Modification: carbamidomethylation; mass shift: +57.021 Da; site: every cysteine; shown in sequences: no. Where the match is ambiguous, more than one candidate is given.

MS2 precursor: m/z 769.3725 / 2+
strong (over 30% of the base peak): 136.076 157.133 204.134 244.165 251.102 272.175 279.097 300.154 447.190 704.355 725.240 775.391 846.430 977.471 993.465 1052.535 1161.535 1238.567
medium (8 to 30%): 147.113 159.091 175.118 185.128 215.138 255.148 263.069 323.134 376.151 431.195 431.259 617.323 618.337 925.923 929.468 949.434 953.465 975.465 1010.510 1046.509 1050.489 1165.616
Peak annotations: y1 = 147.113; y2 = 204.134; y4 = 431.259; y6 = 617.323; y7 = 704.355; y8 = 775.391; y9 = 846.430; y10 = 977.471; b2 = 185.128; b3 = 300.154; b4 = 447.190; a2 = 157.133; internal LDM(ox) = 376.151
Suggested sequence: ALDM(ox)IMAASGEQVGK as its M+1 isotope
Assignment confidence: 90%
Mods: oxidation on M4
Chemical formula: C63H109N17O23S2
Calculated mass: 1535.7324 Da
Neutral mass: 1536.730 Da (M+1 peak)

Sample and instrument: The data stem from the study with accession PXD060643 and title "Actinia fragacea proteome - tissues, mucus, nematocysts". The material is from Actinia fragacea. Proteome survey of the sea anemone Actinia fragacea, comparing the venomous nematocyst extract with four tissues (acrorhagi, tentacles, mesenteric filaments, column) and mucus secretion. Nematocysts were isolated from pooled tentacles of specimen batches, and tissues and mucus were dissected from three specimens, to catalogue toxins, antimicrobial peptides and other bioactive proteins. Digestion was done with trypsin. Measured on Q Exactive HF.